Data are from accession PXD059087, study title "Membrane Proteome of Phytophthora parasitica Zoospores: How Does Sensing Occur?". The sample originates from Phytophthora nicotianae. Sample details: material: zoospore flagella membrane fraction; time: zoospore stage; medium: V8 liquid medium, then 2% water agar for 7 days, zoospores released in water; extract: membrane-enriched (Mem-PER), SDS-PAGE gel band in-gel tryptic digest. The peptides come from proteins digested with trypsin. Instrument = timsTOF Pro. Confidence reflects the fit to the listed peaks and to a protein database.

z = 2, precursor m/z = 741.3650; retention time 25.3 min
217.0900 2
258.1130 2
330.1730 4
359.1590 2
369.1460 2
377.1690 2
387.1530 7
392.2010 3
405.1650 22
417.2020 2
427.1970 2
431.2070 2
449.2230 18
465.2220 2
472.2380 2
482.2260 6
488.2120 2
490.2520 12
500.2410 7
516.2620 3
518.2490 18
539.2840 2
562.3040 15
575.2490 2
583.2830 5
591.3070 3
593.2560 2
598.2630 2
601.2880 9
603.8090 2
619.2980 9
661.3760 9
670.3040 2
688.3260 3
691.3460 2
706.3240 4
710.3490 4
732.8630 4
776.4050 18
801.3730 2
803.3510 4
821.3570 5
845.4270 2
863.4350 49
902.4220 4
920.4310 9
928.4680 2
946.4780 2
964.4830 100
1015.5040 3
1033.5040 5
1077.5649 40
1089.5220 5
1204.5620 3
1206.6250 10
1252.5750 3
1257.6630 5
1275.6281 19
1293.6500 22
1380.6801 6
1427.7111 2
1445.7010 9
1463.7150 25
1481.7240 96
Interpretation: TSSQ[+0.9840]ITSDVIGNMK
Posterior probability: 0.99
Elemental formula: C60H104N16O25S; Monoisotopic mass: 1480.7079 Da; Share of listed intensity explained: 84%; Cleavages seen: 12 of 13; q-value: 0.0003; Precursor neutral mass: 1480.715 Da
Fragment ions:
b3-H2O 258.1130
a4 377.1690
b4-H2O 387.1530
y3 392.2010
b4 405.1650
internal SSQ[+0.9840]I 417.2020
y4-H2O 431.2070
y4 449.2230
a5 490.2520
b5-H2O 500.2410
b5 518.2490
y10++ 539.2840
y5 562.3040
b6-H2O 601.2880
y11++ 603.8090
b6 619.2980
y6 661.3760
b7-H2O 688.3260
b7 706.3240
prec-NH3++ 732.8630
y7 776.4050
b8-H2O 803.3510
b8 821.3570
y8-H2O 845.4270
y8 863.4350
b9-H2O 902.4220
b9 920.4310
y9-H2O 946.4780
y9 964.4830
b10-H2O 1015.5040
b10 1033.5040
y10 1077.5649
b12 1204.5620
y11 1206.6250
y12-H2O 1275.6281
y12 1293.6500
y13 1380.6801
prec 1481.7240